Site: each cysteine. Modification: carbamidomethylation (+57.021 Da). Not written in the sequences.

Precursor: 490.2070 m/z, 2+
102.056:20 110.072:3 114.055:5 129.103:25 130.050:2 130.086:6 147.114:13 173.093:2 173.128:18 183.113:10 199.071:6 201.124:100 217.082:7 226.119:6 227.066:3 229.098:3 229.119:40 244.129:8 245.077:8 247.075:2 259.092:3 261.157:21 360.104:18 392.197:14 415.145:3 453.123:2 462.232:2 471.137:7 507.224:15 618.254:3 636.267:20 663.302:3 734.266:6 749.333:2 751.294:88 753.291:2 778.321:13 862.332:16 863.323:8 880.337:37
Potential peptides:
1) VEN[Deamidated]EDMNK: 99%
Mods: deamidation on N3
Precursor error: +3.1 ppm
Matched intensity: 82%
Backbone bonds with an ion: 7 of 7
Source protein: Septin-2 (SEPTIN2, Q15019)
Protein positions: 311-318
Organism: Homo sapiens
Order not shown by the fragments: none
Peak labels:
immonium E: 102.056
y1-H2O+: 129.103
y1-NH3+: 130.086
y1+: 147.114
a2+: 201.124
internal EN[Deamidated]-CO: 217.082
internal EN[Deamidated]-H2O: 227.066
b2+: 229.119
y2-NH3+: 244.129
internal EN[Deamidated]: 245.077
internal DM: 247.075
y2+: 261.157
internal N[Deamidated]ED: 360.104
y3+: 392.197
y4+: 507.224
y5-H2O+: 618.254
y5+: 636.267
y6-NH3+: 734.266
y6+: 751.294
y7-H2O+: 862.332
y7+: 880.337

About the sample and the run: The specimen is from Homo sapiens. Experimental condition: material: colorectal tissue, microdissected cells (FFPE); clinical group: cancer. Digestion: trypsin. The experiment used HCD for fragmentation.